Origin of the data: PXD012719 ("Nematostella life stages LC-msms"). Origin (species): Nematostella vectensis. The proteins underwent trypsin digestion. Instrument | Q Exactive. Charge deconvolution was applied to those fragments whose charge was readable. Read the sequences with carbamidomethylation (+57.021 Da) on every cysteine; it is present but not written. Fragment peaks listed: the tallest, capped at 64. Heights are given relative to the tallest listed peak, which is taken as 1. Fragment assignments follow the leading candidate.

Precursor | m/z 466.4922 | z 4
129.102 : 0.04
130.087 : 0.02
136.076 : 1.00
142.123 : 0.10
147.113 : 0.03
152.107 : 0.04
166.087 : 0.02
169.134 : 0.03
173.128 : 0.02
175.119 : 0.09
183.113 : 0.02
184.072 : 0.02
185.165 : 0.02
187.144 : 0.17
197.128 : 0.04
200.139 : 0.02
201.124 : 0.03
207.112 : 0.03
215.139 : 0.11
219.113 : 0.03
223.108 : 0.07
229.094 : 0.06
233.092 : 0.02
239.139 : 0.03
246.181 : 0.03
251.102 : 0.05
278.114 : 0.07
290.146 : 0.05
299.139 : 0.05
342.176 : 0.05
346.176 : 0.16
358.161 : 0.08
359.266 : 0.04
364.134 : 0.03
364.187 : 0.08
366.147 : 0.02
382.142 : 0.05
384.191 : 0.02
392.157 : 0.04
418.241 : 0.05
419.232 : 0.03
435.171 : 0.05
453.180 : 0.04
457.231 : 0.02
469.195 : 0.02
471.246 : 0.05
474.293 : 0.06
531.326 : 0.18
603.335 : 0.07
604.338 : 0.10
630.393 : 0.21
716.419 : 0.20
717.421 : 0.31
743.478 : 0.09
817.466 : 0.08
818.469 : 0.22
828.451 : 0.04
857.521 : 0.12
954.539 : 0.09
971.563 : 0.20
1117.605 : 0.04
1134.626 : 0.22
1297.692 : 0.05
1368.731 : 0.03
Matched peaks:
  175.119 y(1) +R
  290.146 y(2) +D
  418.241 y(3) +K
  531.326 y(4) +L
  630.393 y(5) +V
  743.478 y(6) +L
  857.521 y(7) +N
  971.563 y(8) +N
  1134.626 y(9) +Y
  1297.692 y(10) +Y
  1368.731 y(11) +A
  201.124 b(2) +LS
  364.187 b(3) +Y
  954.539 y(8)-NH3
  1117.605 y(9)-NH3
  183.113 b(2)-H2O
  346.176 b(3)-H2O
  173.128 a(2)
  223.108 int(SY-CO)
  229.094 int(NN)
  233.092 int(SY-H2O)
  251.102 int(SY)
  278.114 int(YN)
  342.176 int(NNL)
  364.134 int(SYM-H2O)
  366.147 int(YMA)
  382.142 int(SYM)
  392.157 int(YNN)
  453.180 int(SYMA)
  136.076 imm(Y)
Shortlist: {"LSYMAYYNNLVLKDR": "very strong"}
Modifications: none
Calculated monoisotopic mass: 1861.9397 Da
Precursor mass error: +0.0 ppm
Intensity explained: 59%
Bonds covered: 13 of 14
Protein's organism: Nematostella vectensis
Measured neutral mass: 1861.940 Da
Residues the ladder does not order: L1-S2